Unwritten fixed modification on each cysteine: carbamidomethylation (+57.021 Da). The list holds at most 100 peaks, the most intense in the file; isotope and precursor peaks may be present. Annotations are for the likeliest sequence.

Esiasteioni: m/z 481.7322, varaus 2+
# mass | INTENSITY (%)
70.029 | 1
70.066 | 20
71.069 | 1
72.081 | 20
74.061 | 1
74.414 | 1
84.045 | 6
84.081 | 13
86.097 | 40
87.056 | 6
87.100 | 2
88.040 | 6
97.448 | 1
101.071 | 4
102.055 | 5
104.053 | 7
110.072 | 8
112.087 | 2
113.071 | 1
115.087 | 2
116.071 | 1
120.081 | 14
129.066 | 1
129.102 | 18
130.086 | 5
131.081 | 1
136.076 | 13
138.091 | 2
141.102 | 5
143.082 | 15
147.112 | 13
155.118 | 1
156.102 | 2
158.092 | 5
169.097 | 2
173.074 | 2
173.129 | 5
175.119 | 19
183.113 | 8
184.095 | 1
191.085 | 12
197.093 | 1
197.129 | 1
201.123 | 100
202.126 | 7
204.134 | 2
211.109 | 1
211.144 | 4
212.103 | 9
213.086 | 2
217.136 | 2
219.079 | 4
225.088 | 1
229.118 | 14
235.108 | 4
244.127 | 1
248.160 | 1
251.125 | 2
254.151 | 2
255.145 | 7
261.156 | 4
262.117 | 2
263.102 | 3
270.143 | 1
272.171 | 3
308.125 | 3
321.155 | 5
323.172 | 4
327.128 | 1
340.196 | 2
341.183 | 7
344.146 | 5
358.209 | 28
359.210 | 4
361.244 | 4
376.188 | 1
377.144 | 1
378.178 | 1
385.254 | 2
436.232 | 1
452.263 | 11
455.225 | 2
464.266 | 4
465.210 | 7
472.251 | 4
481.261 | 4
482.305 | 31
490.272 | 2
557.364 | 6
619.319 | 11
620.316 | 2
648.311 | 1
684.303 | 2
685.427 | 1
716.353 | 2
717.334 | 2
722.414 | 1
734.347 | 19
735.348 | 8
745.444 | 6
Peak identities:
147.112 → y1+
261.156 → y2+
358.209 → y3+
472.251 → y4+
619.319 → y5+
734.347 → y6+
229.118 → b2+
344.146 → b3+
129.102 → y1-H2O+
130.086 → y1-NH3+
244.127 → y2-NH3+
340.196 → y3-H2O+
341.183 → y3-NH3+
455.225 → y4-NH3+
211.109 → b2-H2O+
684.303 → b6-H2O+
88.040 → a1+
201.123 → a2+
212.103 → int(NP)
235.108 → int(DF-CO)
262.117 → int(FN)
263.102 → int(DF)
376.188 → int(LDF)
377.144 → int(DFN)
70.066 → imm. P
84.081 → imm. K-NH3
86.097 → imm. L/I
87.056 → imm. N
120.081 → imm. F
71.069 → imm. P isotope
87.100 → imm. L/I isotope
202.126 → a2+ isotope
359.210 → y3+ isotope
735.348 → y6+ isotope
Likeliest peptide: DLDFNPNK
Match probability: 99%
Also possible: -
Chemical formula: C42H63N11O15
Calculated mass: 961.4505 Da
Matched intensity: 57%
Backbone bonds with an ion: 6 of 7
Protein's organism: Mus musculus
Order not shown by the fragments: D1-L2

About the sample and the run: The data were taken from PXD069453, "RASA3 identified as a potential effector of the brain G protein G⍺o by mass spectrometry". Origin (species): Mus musculus. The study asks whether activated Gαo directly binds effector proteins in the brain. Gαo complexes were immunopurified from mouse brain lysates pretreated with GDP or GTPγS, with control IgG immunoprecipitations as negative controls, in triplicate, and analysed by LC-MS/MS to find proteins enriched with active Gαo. Experimental condition: material: whole brain lysate immunoprecipitate; treatment: control IgG IP; extract: gel plug in-gel tryptic digest. The proteins had been digested by trypsin. Spectrometer: Q Exactive Plus.